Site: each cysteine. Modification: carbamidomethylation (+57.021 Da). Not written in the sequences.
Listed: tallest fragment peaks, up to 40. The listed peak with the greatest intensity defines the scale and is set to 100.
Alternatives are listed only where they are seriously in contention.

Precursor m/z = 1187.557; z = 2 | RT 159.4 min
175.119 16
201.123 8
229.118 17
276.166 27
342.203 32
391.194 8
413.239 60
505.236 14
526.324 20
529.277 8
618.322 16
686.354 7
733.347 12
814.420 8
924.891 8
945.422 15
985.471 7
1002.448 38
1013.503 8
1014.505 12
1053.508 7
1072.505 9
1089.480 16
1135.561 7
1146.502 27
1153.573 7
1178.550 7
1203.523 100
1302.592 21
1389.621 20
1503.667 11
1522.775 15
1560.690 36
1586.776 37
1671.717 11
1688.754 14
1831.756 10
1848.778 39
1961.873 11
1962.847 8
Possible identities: {"DLLAICQGNSVGGSGPDDLNDTR": "90%"}
Calculated monoisotopic mass: 2373.0867 Da
Matched intensity: 87%
Bonds covered: 20 of 22
Measured neutral mass: 2373.099 Da
Labelled peaks: y1 = 175.119 | a2 = 201.123 | b2 = 229.118 | y2 = 276.166 | b3 = 342.203 | y3 = 391.194 | b4 = 413.239 | y4 = 505.236 | b5 = 526.324 | y5 = 618.322 | b6 = 686.354 | y6 = 733.347 | b7 = 814.420 | y18²⁺ = 924.891 | y8 = 945.422 | b9 = 985.471 | y9 = 1002.448 | b10 = 1072.505 | y10 = 1089.480 | y11 = 1146.502 | b11-H2O = 1153.573 | parent-H2O²⁺ = 1178.550 | y12 = 1203.523 | y13 = 1302.592 | y14 = 1389.621 | y15 = 1503.667 | y16 = 1560.690 | y17-NH3 = 1671.717 | y17 = 1688.754 | y18-NH3 = 1831.756 | y18 = 1848.778 | y19 = 1961.873

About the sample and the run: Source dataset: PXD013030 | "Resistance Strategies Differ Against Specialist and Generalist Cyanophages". Sample conditions: organism: Synechococcus; treatment: cyanophage infection. Peptides were generated by digestion with trypsin. Measured on Q Exactive (HCD).